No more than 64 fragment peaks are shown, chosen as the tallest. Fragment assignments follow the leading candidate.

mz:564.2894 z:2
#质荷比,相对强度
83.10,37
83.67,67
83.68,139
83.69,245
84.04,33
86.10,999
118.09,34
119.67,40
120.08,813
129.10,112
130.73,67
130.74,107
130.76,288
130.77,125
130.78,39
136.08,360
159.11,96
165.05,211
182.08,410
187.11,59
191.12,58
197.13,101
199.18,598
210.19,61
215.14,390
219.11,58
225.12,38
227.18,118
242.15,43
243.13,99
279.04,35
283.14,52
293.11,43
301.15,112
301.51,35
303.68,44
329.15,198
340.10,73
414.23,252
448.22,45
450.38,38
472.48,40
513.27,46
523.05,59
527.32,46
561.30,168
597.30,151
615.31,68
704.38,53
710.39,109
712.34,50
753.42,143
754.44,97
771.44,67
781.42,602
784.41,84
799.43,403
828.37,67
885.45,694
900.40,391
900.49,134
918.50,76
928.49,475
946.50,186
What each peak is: 182.08 is y1, 329.15 is y2, 513.27 is y4, 784.41 is y6, 885.45 is y7, 243.13 is b2, 615.31 is b5, 799.43 is b7, 946.50 is b8, 225.12 is b2-H2O, 597.30 is b5-H2O, 710.39 is b6-H2O, 781.42 is b7-H2O, 928.49 is b8-H2O, 215.14 is a2, 771.44 is a7, 918.50 is a8, 191.12 is internal-AF-CO, 219.11 is internal-AF, 84.04 is imm(E-H2O), 86.10 is imm(L/I), 120.08 is imm(F), 136.08 is imm(Y)
Putative peptide: ELTDRLAFY
Reliability: 0.99
Theoretical neutral mass: 1126.5659 Da | Matched intensity: 58% | Bonds covered: 5 of 8 | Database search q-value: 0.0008

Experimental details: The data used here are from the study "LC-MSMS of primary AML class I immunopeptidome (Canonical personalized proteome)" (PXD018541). The sample comes from Homo sapiens. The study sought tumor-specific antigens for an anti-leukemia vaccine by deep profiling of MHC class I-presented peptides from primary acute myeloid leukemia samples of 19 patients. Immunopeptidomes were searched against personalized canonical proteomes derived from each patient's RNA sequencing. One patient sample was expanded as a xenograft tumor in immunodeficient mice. Recorded for this sample: material: xenograft tumor from NSG mouse; clinical group: acute myeloid leukemia; extract: MHC class I peptides. These peptides were analyzed without prior protease digestion. Acquisition was done on Q Exactive HF.